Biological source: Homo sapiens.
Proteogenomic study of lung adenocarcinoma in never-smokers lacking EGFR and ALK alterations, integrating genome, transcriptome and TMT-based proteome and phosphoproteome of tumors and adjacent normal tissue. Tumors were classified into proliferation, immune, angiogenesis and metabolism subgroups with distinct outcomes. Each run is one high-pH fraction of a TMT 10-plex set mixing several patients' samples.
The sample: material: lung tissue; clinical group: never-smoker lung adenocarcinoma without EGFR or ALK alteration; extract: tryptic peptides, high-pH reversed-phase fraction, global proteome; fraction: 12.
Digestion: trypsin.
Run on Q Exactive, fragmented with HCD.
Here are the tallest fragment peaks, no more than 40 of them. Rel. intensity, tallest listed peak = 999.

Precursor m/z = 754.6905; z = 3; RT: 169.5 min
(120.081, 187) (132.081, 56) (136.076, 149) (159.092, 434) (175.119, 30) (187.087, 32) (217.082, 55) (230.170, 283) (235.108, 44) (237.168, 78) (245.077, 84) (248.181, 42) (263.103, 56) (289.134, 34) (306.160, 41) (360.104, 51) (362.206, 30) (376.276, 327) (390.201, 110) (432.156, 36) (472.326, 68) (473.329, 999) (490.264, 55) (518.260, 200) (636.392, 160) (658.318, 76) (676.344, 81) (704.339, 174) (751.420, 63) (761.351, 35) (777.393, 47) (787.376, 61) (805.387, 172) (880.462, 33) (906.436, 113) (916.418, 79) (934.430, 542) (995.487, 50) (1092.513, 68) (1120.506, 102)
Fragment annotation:
y1: 376.276
y2: 473.329
y2^2: 237.168
y3: 636.392
y4: 751.420
y5: 880.462
y6: 995.487
b1: 390.201
b2: 518.260
b3: 704.339
b4: 805.387
b5: 934.430
b6: 1120.506
b4-18: 787.376
b5-18: 916.418
a1: 362.206
a2: 490.264
a3: 676.344
a4: 777.393
a5: 906.436
a6: 1092.513
internal DE-28: 217.082
internal FD-28: 235.108
internal DE: 245.077
internal FD: 263.103
internal DED: 360.104
F immonium: 120.081
Y immonium: 136.076
W immonium: 159.092
intact tag: 230.170
Proposed sequence: (+229.16)-C(+57.02)QWTEWFDEDYPK(+229.16)
Match probability: 0.99
Bond coverage: 12 of 12; Source protein: Mucin-5B (MUC5B, Q9HC84); Location: 1507-1519; Neutral mass: 2261.050 Da; Residues whose order the peaks leave open: none